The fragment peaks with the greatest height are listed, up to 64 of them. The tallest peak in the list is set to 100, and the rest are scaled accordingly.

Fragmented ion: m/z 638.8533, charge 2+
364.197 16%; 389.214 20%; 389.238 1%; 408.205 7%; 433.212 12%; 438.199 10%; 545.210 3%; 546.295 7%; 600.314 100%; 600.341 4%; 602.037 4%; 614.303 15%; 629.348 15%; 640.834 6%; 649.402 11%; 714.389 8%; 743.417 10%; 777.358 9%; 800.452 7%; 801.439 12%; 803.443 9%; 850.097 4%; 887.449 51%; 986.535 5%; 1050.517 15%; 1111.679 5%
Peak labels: y3 (389.21) | b5-H2O (546.30) | y5 (600.31) | y8 (887.45) | y9 (1050.52)
Interpretation: ILYSSIPNNQK
Confidence: probable
Calculated monoisotopic mass: 1275.6823 Da; Mass error: +7.6 ppm; Intensity explained: 53%; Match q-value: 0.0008; Protein's organism: Plasmodium berghei; Neutral mass: 1275.692 Da

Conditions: Protease used: trypsin.